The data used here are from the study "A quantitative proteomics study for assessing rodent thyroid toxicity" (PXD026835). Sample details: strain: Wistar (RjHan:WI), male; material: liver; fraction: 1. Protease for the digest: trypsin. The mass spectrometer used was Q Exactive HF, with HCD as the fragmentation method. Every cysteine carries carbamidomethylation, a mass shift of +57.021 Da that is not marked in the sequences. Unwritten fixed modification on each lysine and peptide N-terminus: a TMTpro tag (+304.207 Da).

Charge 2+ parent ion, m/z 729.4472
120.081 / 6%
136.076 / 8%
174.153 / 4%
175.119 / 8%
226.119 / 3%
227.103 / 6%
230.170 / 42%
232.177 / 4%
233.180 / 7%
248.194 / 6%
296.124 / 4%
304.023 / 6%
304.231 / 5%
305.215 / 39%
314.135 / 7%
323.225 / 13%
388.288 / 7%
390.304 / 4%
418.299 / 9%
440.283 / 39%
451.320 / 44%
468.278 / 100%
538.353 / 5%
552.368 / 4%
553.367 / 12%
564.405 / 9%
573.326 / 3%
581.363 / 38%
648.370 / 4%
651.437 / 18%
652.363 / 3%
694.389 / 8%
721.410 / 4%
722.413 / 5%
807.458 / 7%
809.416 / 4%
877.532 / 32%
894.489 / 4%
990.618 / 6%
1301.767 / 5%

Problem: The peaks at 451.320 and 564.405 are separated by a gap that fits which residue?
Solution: Observed 113.085, residue mass 113.084, matched to leucine or isoleucine (L/I).

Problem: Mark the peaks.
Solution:
451.320  y1
564.405  y2
651.437  y3
877.532  y5
990.618  y6
468.278  b1
581.363  b2
807.458  b4
894.489  b5
440.283  a1
553.367  a2
227.103  int(PE)
296.124  int(PES-H2O)
314.135  int(PES)
136.076  imm. Y
305.215  whole tag

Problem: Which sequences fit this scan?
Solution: YLPESLK
Assignment confidence: very high

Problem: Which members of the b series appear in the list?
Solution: b1, b2, b4 and b5.

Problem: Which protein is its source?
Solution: Glycine N-acyltransferase (Glyat, Q5PQT3), residues 21 to 27; the same sequence is also encoded elsewhere (other genes: 1).